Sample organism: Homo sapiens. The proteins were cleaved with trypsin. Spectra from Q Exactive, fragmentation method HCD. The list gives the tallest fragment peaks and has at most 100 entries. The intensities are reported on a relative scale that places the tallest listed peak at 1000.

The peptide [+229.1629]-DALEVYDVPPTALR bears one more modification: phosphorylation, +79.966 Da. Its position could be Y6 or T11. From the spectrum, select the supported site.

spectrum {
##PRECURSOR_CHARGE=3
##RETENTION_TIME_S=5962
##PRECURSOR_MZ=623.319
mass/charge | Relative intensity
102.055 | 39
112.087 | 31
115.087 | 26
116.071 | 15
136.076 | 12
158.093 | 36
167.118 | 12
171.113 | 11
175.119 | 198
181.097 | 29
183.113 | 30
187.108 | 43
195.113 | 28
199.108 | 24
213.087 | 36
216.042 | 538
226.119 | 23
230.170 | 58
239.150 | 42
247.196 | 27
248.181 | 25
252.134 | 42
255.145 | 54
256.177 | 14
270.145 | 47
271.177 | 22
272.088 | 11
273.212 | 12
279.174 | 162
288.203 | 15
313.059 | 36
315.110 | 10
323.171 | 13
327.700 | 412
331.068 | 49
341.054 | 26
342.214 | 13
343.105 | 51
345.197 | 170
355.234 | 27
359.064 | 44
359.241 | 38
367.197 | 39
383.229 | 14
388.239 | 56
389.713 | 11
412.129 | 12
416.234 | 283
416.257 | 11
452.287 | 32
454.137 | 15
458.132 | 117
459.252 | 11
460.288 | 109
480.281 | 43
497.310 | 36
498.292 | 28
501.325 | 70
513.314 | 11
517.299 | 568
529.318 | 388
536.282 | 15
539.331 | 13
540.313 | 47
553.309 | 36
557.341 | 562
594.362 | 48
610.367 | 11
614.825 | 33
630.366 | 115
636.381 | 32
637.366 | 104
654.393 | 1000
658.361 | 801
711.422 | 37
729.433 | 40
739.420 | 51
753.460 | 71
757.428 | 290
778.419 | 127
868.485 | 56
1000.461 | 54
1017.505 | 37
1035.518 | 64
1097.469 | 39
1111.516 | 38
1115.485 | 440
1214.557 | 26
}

The site is Y6, that is, [+229.1629]-DALEVY[+79.9663]DVPPTALR. Evidence: y_5 at 557.341, y_6 at 654.393 and b_7 at 1115.485. Fits Y6. Does not fit T11.

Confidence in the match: 99%
Peaks accounted for:
y_6	654.393
b_4	658.361
y_5	557.341
Imm-Y(ph)	216.042
b_7	1115.485
y_6^2	327.700
b_3	529.318
b_5	757.428
b_2	416.234
y_1	175.119
b_1	345.197
y_5^2	279.174
int(VY[+79.9663]D)	458.132
a_4	630.366
y_4	460.288
y_6-NH3	637.366
y_7	753.460
a_3	501.325
intact tag	230.170
a_2	388.239
y_8	868.485
b_6	1000.461
int(VY[+79.9663])	343.105
b_5-H2O	739.420
int(Y[+79.9663]D-CO)	331.068
y_5-NH3	540.313
int(PTA)	270.145
int(Y[+79.9663]D)	359.064
int(PPTAL)	480.281
int(PTA-H2O)	252.134
a_5	729.433
int(PPTA)	367.197
b_7-H2O	1097.469
Imm-E	102.055
y_3	359.241
y_9	1111.516
y_1-NH3	158.093
y_6-H2O	636.381
Imm-R-NH3	112.087
int(PT-H2O)	181.097
int(PP)	195.113
b_8	1214.557
int(PT)	199.108
y_2-NH3	271.177
y_2	288.203
int(PTAL)	383.229
y_3-NH3	342.214
y_5-H2O	539.331
int(PP-CO)	167.118
Imm-Y	136.076
int(PT-CO)	171.113
int(VY[+79.9663]-CO)	315.110